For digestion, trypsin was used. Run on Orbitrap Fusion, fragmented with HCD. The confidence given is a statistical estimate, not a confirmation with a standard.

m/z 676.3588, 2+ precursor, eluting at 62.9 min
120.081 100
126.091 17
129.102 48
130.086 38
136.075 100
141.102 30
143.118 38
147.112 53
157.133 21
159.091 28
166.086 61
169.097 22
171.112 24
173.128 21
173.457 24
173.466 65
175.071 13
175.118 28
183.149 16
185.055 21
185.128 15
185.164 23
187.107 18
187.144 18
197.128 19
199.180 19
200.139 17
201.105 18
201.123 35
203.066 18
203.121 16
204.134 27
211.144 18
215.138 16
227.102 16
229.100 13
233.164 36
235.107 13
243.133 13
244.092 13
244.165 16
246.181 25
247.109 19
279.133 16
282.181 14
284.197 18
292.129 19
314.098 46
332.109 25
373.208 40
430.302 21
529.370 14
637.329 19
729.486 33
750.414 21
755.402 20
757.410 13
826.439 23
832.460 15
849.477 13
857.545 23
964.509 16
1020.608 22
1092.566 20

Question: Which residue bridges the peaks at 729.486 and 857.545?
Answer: Subtraction gives 128.059, which matches the residue mass of glutamine (Q) (128.059).

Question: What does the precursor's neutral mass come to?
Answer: In daltons, 1350.703, from (m/z − 1.00728) × 2.

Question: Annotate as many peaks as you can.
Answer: 147.112 = y1; 246.181 = y2; 430.302 = y4; 529.370 = y5; 729.486 = y7; 857.545 = y8; 1020.608 = y9; 203.066 = b2; 332.109 = b3; 129.102 = y1-H2O; 130.086 = y1-NH3; 185.055 = b2-H2O; 314.098 = b3-H2O; 175.071 = a2; 284.197 = int IVA; 136.075 = Y immonium

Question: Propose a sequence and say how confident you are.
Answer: DSEYQSIVALVK
Confidence in the match: 99%

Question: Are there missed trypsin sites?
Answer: None present.

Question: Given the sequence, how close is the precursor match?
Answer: The deviation from the calculated m/z of 676.3588 is 0.0 ppm.